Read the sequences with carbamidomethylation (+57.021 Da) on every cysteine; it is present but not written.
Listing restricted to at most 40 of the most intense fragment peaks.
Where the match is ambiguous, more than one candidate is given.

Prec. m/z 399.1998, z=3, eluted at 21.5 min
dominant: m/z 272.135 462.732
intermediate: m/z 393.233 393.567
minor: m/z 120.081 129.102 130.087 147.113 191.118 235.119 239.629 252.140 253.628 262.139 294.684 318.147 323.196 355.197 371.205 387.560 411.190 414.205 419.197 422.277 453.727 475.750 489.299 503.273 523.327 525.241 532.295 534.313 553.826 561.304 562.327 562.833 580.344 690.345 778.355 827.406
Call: RDPHEWLDK
Confidence: 0.99
Mods: none | Molecular formula: C53H78N16O16 | Backbone bonds with an ion: 7 of 8 | Measured neutral mass: 1194.578 Da | Order not shown by the fragments: R1-D2
Ions assigned:
mz,ion
462.732,y(7)++
272.135,b(2)
414.205,y(6)++
690.345,y(5)
147.113,y(1)
129.102,y(1)-H2O
525.241,b(8)++
235.119,internal PH
453.727,y(7)-H2O++
130.087,y(1)-NH3
827.406,y(6)
253.628,b(4)++
561.304,y(4)
778.355,internal PHEWLD
318.147,b(5)++
262.139,y(2)
411.190,b(6)++

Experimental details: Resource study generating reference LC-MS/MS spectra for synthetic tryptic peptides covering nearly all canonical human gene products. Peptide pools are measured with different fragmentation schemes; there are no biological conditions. Fragmentation = HCD. The sample consists of synthetic peptides.